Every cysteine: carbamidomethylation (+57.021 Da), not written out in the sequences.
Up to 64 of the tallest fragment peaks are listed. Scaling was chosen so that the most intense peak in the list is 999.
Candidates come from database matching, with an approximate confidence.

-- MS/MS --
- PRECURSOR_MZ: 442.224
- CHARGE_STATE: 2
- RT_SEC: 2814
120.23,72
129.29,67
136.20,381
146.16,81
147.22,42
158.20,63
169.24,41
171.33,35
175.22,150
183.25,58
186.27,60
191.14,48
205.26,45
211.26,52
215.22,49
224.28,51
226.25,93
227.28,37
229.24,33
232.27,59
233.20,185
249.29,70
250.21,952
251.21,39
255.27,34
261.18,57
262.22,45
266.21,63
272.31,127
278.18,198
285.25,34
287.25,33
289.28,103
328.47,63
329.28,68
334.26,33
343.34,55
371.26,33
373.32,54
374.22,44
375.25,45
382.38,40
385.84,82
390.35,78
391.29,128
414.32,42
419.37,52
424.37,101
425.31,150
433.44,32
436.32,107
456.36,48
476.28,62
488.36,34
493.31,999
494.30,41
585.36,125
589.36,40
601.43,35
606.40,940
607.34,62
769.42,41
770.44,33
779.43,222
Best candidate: NYLGFGGR
Confidence: toss-up, 50%
Not ruled out: NYIGFGGR [toss-up, 50%]
Leucine and isoleucine cannot be told apart here.
Precursor neutral mass: 882.433 Da
Fragment ions for the leading candidate:
| m/z | ion |
|---|---|
| 175.22 | y1 |
| 232.27 | y2 |
| 289.28 | y3 |
| 436.32 | y4 |
| 493.31 | y5 |
| 606.40 | y6 |
| 769.42 | y7 |
| 278.18 | b2 |
| 391.29 | b3 |
| 158.20 | y1-17 |
| 215.22 | y2-17 |
| 272.31 | y3-17 |
| 476.28 | y5-17 |
| 589.36 | y6-17 |
| 261.18 | b2-17 |
| 373.32 | b3-18 |
| 250.21 | a2 |
| 120.23 | immonium F |
| 136.20 | immonium Y |
| 494.30 | y5+i |
| 607.34 | y6+i |

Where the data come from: The sample: organism: Salmonella enterica serovar Typhimurium; material: cells; medium: M9CA medium with glucose. Proteins were subjected to digestion with trypsin. Instrument for these spectra: Orbitrap Fusion Lumos. Expect fragment mass errors of up to 0.5 m/z.